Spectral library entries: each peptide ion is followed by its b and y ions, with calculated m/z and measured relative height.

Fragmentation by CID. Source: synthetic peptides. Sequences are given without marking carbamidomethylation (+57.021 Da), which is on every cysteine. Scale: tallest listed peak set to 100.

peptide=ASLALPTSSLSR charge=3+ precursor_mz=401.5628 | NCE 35
159.0764 = 84 b2,
175.1190 = 26 y1,
188.1212 = 3 y3 2+,
231.6372 = 18 y4 2+,
262.1510 = 5 y2,
272.1605 = 27 b3,
275.1532 = 22 y5 2+,
343.1976 = 79 b4,
374.2034 = 100 y7 2+,
375.2350 = 33 y3,
456.2816 = 42 b5,
462.2671 = 33 y4,
466.2640 = 18 y9 2+,
522.8060 = 69 y10 2+,
549.2991 = 19 y5,
553.3344 = 7 b6,
566.3220 = 2 y11 2+,
650.3468 = 3 y6,
654.3821 = 12 b7,
741.4141 = 3 b8,
747.3995 = 4 y7,
828.4462 = 1 b9

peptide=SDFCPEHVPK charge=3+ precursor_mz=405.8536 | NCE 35
147.1128 = 2 y1,
172.1206 = 1 y3 2+,
203.0663 = 100 b2,
240.6501 = 5 y4 2+,
244.1656 = 11 y2,
305.1714 = 2 y5 2+,
343.2340 = 5 y3,
350.1347 = 12 b3,
353.6978 = 63 y6 2+,
433.7131 = 64 y7 2+,
437.1634 = 2 b7 2+,
480.2929 = 5 y4,
486.6976 = 4 b8 2+,
510.1653 = 7 b4,
535.2240 = 2 b9 2+,
564.7607 = 38 y9 2+,
607.2181 = 1 b5,
609.3355 = 2 y5,
706.3882 = 62 y6,
736.2607 = 1 b6,
866.4189 = 1 y7,
873.3196 = 1 b7,
972.3880 = 1 b8

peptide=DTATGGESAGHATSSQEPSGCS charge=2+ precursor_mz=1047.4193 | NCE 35
323.1020 = 1 y3,
389.1667 = 1 b4,
410.1340 = 1 y4,
446.1881 = 1 b5,
503.2096 = 1 b6,
507.1868 = 71 y5,
528.2231 = 1 b12 2+,
622.2629 = 1 b14 2+,
624.2515 = 1 y12 2+,
632.2522 = 2 b7,
636.2294 = 12 y6,
652.7622 = 1 y13 2+,
688.2808 = 1 y14 2+,
719.2842 = 1 b8,
731.7968 = 1 y15 2+,
764.2880 = 6 y7,
790.3214 = 2 b9,
794.3295 = 2 b17 2+,
796.3181 = 1 y16 2+,
824.8288 = 2 y17 2+,
842.8559 = 2 b18 2+,
847.3428 = 1 b10,
851.3199 = 17 y8,
853.3395 = 6 y18 2+,
886.3719 = 8 b19 2+,
903.8634 = 10 y19 2+,
914.8826 = 5 b20 2+,
938.3520 = 19 y9,
939.3820 = 12 y20 2+,
984.4017 = 6 b11,
989.9058 = 5 y21 2+,
994.8979 = 42 b21 2+,
1039.3997 = 1 y10,
1055.4388 = 4 b12,
1110.4368 = 4 y11,
1156.4866 = 30 b13,
1243.5186 = 19 b14,
1247.4957 = 2 y12,
1304.5172 = 13 y13,
1330.5505 = 9 b15,
1375.5543 = 5 y14,
1458.6091 = 28 b16,
1462.5863 = 10 y15,
1587.6517 = 100 b17,
1591.6289 = 2 y16,
1648.6504 = 2 y17,
1684.7045 = 1 b18,
1705.6719 = 4 y18,
1771.7366 = 2 b19,
1806.7195 = 1 y19,
1828.7581 = 3 b20,
1877.7566 = 1 y20

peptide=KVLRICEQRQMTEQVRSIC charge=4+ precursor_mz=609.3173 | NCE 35
171.1310 = 1 b3 2+,
179.0485 = 9 y1,
204.1515 = 1 b5 3+,
228.1707 = 1 b2,
249.1815 = 1 b4 2+,
257.4950 = 1 b6 3+,
268.1365 = 1 y4 2+,
292.1326 = 3 y2,
300.5092 = 1 b7 3+,
317.6707 = 1 y5 2+,
341.2547 = 1 b3,
343.1954 = 1 b8 3+,
379.1646 = 2 y3,
385.7389 = 1 b6 2+,
395.2291 = 1 b9 3+,
437.9153 = 3 b10 3+,
446.2213 = 1 y7 2+,
450.2602 = 4 b7 2+,
481.5955 = 4 b11 3+,
497.3558 = 3 b4,
514.2895 = 2 b8 2+,
515.2780 = 6 b12 3+,
535.2657 = 27 y4,
555.5996 = 4 y13 3+,
558.2922 = 20 b13 3+,
562.2654 = 3 y9 2+,
592.3400 = 14 b9 2+,
600.9785 = 100 b14 3+,
610.4399 = 1 b5,
626.2947 = 1 y10 2+,
634.3341 = 34 y5,
646.6379 = 2 y15 3+,
656.3693 = 2 b10 2+,
686.0349 = 9 b16 3+,
698.6716 = 6 y16 3+,
704.3452 = 8 y11 2+,
715.0456 = 17 b17 3+,
721.8896 = 5 b11 2+,
736.3663 = 79 y17 3+,
762.3927 = 30 y6,
768.3745 = 12 y12 2+,
832.8958 = 2 y13 2+,
836.9347 = 25 b13 2+,
891.4353 = 10 y7,
899.5131 = 1 b7,
900.9640 = 7 b14 2+,
912.9111 = 2 y14 2+,
950.4982 = 2 b15 2+,
969.4531 = 4 y15 2+,
992.4830 = 4 y8,
1027.5717 = 1 b8,
1028.5488 = 1 b16 2+,
1047.5037 = 1 y16 2+,
1123.5234 = 1 y9,
1128.6068 = 1 b18 2+,
1183.6729 = 1 b9,
1251.5820 = 1 y10,
1407.6831 = 1 y11